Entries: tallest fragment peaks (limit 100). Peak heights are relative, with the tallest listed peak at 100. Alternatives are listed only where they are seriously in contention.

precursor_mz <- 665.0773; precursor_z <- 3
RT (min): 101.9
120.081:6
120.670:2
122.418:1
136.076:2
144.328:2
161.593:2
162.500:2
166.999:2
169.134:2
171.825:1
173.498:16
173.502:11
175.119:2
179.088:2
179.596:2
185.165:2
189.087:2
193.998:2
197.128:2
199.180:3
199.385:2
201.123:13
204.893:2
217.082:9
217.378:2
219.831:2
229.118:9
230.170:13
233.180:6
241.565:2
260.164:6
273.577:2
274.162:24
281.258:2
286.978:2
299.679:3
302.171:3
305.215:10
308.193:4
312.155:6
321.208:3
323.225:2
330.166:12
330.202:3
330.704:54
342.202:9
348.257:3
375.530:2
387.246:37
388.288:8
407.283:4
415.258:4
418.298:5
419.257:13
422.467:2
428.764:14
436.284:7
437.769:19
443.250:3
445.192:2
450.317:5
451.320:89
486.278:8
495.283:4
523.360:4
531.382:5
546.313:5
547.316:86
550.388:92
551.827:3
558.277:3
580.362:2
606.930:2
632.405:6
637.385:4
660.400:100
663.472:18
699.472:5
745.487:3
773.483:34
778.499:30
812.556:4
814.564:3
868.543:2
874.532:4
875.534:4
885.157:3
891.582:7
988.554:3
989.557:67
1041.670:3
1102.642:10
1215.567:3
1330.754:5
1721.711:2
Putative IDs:
- [TMTpro]-NQLITDIIDIVK[TMTpro] - very strong, 99%
Modified residues: a TMTpro tag on the N-terminus and a TMTpro tag on K12 | Theoretical neutral mass: 1992.2116 Da | Matched intensity: 62% | Cleavages seen: 11 of 11 | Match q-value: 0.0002 | Taxon: Rattus norvegicus | Residues the ladder does not order: none
Marked peaks:
ion	m/z
int. TD-CO	189.087
int. DI-CO	201.123
int. TD	217.082
int. DI	229.118
intact tag	305.215
int. ITD-H2O	312.155
int. ITD	330.166
int. DII	342.202
b1	419.257
int. LITD	443.250
y1	451.320
b2	547.316
y2	550.388
a3	632.405
b3	660.400
y3	663.472
a4	745.487
b4	773.483
y4	778.499
b5	874.532
y5	891.582
b6	989.557
b7	1102.642
b9	1330.754

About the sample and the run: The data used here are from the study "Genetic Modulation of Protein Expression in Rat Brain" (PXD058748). Species sampled: Rattus norvegicus. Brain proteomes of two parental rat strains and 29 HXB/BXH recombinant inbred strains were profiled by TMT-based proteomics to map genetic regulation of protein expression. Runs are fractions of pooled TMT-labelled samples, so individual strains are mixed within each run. Sample details: material: whole brain. The proteins were cleaved with trypsin. The mass spectrometer used was Orbitrap Fusion, with HCD as the fragmentation method.